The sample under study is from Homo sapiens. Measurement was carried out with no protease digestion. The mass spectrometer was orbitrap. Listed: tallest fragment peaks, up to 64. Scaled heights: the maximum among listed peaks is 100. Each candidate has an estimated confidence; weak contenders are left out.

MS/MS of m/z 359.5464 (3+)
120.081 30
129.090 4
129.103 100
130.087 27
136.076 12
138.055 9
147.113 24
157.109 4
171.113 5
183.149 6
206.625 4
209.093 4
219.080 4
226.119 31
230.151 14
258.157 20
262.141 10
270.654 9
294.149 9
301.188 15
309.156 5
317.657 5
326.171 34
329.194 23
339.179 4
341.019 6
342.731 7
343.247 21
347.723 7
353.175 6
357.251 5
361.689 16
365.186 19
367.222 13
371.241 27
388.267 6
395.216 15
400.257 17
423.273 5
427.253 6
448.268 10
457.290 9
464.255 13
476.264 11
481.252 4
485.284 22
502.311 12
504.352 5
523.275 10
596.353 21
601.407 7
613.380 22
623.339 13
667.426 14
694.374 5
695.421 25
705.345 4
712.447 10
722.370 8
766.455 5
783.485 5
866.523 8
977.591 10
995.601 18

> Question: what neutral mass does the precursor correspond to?
The m/z less the proton mass (1.00728), all multiplied by 3, is 1075.617 Da.

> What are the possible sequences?
RTLNKVAM[Oxidation]K (firm, 99%)

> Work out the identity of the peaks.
{"y1-H2O": 129.103, "b3": 371.241, "y1-NH3": 130.087, "b6-NH3": 695.421, "y1": 147.113, "b5": 613.380, "b4": 485.284, "b5-NH3": 596.353, "a3": 343.247, "b2": 258.157, "y3": 365.186, "y4-CH4SO": 400.257, "y3-CH4SO": 301.188, "y2-CH4SO": 230.151, "y4": 464.255, "b6": 712.447, "y2": 294.149, "a4": 457.290, "b8-CH4SO": 866.523, "b6-H2O++": 347.723, "b7-NH3": 766.455, "b7": 783.485}

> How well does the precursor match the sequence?
The calculated m/z comes out at 359.5463, for an error of +0.2 ppm.

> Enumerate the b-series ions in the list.
b2, b3, b4, b5, b6 and b7.